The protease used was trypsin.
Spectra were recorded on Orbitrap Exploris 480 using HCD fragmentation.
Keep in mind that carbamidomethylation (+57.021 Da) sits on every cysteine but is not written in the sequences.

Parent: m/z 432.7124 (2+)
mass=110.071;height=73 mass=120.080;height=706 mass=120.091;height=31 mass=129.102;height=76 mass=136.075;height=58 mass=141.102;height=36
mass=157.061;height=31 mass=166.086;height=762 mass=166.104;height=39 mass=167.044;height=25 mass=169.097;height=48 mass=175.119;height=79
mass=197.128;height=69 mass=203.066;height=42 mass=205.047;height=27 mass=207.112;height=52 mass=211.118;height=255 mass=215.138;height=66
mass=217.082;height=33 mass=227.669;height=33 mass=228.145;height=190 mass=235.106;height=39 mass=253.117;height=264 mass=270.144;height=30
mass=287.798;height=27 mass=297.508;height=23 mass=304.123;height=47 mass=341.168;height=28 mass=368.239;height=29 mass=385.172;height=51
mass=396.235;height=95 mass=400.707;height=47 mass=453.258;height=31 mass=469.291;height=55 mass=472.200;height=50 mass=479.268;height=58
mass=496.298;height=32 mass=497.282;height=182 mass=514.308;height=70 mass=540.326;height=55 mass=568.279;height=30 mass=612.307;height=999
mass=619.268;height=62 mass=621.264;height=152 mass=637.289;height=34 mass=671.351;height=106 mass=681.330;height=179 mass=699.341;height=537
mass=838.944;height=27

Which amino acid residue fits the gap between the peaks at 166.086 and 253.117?
The match is serine (S): gap 87.031, residue mass 87.032.

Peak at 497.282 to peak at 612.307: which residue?
The two peaks differ by 115.025; this matches aspartate (D), residue mass 115.027.

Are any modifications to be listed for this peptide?
No.

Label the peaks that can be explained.
y1 +F: 166.09
y2 +S: 253.12
b2 +AR: 228.15
b4 +PA: 396.24
b5 +T: 497.28
b6 +D: 612.31
b7 +S: 699.34
y2-H2O: 235.11
y6-H2O: 619.27
b2-NH3: 211.12
b5-H2O: 479.27
b7-H2O: 681.33
b7-H2O²⁺: 341.17
a4: 368.24
internal-PA-CO: 141.10
internal-PA: 169.10
internal-DS: 203.07
internal-TD: 217.08
internal-PAT: 270.14
internal-PATD: 385.17
internal-PATDS: 472.20
imm. F: 120.08

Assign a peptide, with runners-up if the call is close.
ARPATDSF
Posterior probability: 99%